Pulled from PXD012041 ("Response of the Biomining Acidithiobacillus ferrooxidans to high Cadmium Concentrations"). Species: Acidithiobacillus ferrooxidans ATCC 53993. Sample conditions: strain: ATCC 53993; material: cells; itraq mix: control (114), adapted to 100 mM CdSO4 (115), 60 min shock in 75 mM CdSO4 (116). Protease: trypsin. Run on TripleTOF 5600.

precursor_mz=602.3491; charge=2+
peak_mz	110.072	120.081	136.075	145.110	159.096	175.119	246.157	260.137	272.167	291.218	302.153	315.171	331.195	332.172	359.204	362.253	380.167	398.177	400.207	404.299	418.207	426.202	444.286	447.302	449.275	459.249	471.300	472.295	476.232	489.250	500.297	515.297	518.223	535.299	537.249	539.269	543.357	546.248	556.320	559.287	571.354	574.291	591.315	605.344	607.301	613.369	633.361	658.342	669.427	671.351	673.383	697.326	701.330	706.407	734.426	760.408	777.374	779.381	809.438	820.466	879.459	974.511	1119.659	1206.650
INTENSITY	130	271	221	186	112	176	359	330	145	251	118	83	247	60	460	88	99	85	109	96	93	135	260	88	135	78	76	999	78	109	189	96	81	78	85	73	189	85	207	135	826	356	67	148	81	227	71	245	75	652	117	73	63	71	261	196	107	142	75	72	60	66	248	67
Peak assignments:
y(4) 331.195
y(5) 444.286
y(6) 591.315
b(3) 500.297
b(4) 613.369
b(5) 760.408
a(3) 472.295
cleaved tag 145.110
Matches:
1. [+144.1021]-INQLM[+15.9949]LALAG (highly likely)
Mods: an iTRAQ 4-plex tag on the N-terminus and oxidation on M5; Molecular formula: C50[13C]3H94N13[15N]O15S; Monoisotopic mass: 1202.6815 Da; Precursor error: +1.8 ppm; Backbone bonds with an ion: 4 of 9; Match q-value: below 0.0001; Protein match: Chaperone protein HtpG (htpG, B5EQZ5); Organism: Acidithiobacillus ferrooxidans; Stretches of unproven order: I1-Q3, A7-G10